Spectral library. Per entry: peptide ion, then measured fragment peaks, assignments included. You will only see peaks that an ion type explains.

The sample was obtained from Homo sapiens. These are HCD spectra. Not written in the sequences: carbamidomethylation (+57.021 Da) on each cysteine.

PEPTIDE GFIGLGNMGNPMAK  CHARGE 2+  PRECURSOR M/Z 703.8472
'104.0529','122' = imm. M
'120.0810','444' = imm. F
'129.1025','362' = y1-H2O
'130.0863','248' = y1-NH3
'143.1181','325' = internal IG-CO
'147.1128','355' = y1
'171.1129','349' = internal IG
'175.0900','636' = internal MA-CO
'177.1024','578' = a2
'200.1392','136' = y2-H2O
'201.1235','955' = y2-NH3
'203.0850','290' = internal MA
'205.0973','554' = b2
'218.1505','317' = y2
'228.1341','289' = internal GLG
'229.0997','120' = internal PM
'300.1382','123' = internal PMA
'318.1810','614' = b3
'347.2064','312' = a4
'375.2027','453' = b4
'428.2339','137' = y4-H2O
'446.2430','904' = y4
'617.3075','502' = y6
'748.3441','279' = y7
'862.3936','203' = y8
'919.4128','999' = y9
'1032.4958','208' = y10
'1089.5216','530' = y11
Est. probability: 90%

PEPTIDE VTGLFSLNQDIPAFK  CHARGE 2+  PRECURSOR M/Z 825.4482
'147.1128','89' = y1
'169.0969','37' = internal PA
'173.1281','91' = a2
'183.1125','47' = b2-H2O
'201.1234','143' = b2
'240.1336','224' = b3-H2O
'258.1444','126' = b3
'272.1597','90' = internal TGL
'294.1802','126' = y2
'316.1648','39' = internal PAF
'318.1814','30' = internal GLF
'343.2348','225' = a4
'348.1909','47' = y3-NH3
'358.1346','28' = internal NQD
'371.2272','38' = b4
'419.2284','38' = internal TGLF
'462.2715','999' = y4
'518.2975','32' = b5
'575.3533','101' = y5
'690.3856','92' = y6
'932.4841','243' = y8
'1045.5618','47' = y9
'1132.6007','408' = y10
'1279.6769','296' = y11
'1449.7722','74' = y13
Est. probability: 99%

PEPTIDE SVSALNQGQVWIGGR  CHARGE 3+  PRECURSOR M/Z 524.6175
'101.0717','93' = imm. Q
'131.0823','47' = internal SA-CO
'158.0934','52' = y1-NH3
'159.0774','89' = internal SA
'159.0924','308' = imm. W
'159.1134','999' = a2
'175.1197','156' = y1
'186.0881','72' = internal QG
'187.1085','345' = b2
'200.1402','95' = internal LN-CO
'228.1355','88' = internal LN
'232.1415','43' = y2
'243.1101','107' = internal NQ
'256.1303','62' = b3-H2O
'272.1375','55' = y3-NH3
'274.1409','47' = b3
'286.1548','130' = y5-NH3^2+
'289.1630','489' = y3
'327.1677','116' = b4-H2O
'345.1765','55' = b4
'385.2215','47' = y4-NH3
'402.2477','460' = y4
'428.1896','35' = internal NQGQ
'440.2532','45' = b5-H2O
'458.2632','43' = b5
'588.3273','665' = y5
'687.3958','330' = y6
'798.4241','31' = y7-NH3
'815.4551','72' = y7
'855.4557','37' = y8-NH3
'872.4771','195' = y8
'1000.5345','56' = y9
'1114.5798','45' = y10
Est. probability: 99%

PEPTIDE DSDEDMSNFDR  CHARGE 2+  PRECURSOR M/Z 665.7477
'102.0556','299' = imm. E
'104.0533','67' = imm. M
'120.0812','945' = imm. F
'175.0717','565' = a2
'175.1190','565' = y1
'185.0560','367' = b2-H2O
'203.0665','389' = b2
'217.0826','202' = internal DE-CO
'245.0771','709' = internal DE
'290.1462','193' = y2
'300.0834','418' = b3-H2O
'318.0939','329' = b3
'342.0941','162' = internal DED-H2O
'360.1047','473' = internal DED
'429.1248','91' = b4-H2O
'437.2158','164' = y3
'447.1371','183' = b4
'551.2606','253' = y4
'562.1616','74' = b5
'621.2625','59' = y5-NH3
'638.2919','906' = y5
'769.3336','611' = y6
'884.3589','999' = y7
'1013.4010','336' = y8
'1128.4388','352' = y9
Est. probability: 99%

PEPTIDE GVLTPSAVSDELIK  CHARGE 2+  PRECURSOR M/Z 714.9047
'129.1031','483' = a2
'130.0870','95' = y1-NH3
'147.1138','115' = y1
'157.0983','329' = b2
'167.0823','51' = internal PS-H2O
'185.0932','87' = internal PS
'187.1448','120' = internal LT-CO
'197.1298','54' = internal LT-H2O
'199.1087','33' = internal TP
'215.1403','614' = internal LT
'238.1194','128' = internal PSA-H2O
'243.1361','31' = internal EL
'252.1723','32' = b3-H2O
'256.1306','98' = internal PSA
'258.1470','89' = internal SAV
'260.1988','76' = y2
'270.1828','330' = b3
'343.2364','55' = a4
'353.2208','127' = b4-H2O
'355.2007','117' = internal PSAV
'371.2309','291' = b4
'373.2828','69' = y3
'445.1971','77' = internal SDEL
'484.3155','30' = y4-H2O
'502.3257','210' = y4
'529.7934','101' = y10^2+
'557.2593','97' = internal PSAVSD
'617.3581','69' = y5
'704.3878','332' = y6
'803.4571','189' = y7
'812.4615','89' = b9
'874.4934','224' = y8
'961.5244','245' = y9
'1040.5627','61' = y10-H2O
'1058.5785','999' = y10
'1159.6312','75' = y11
Est. probability: 99%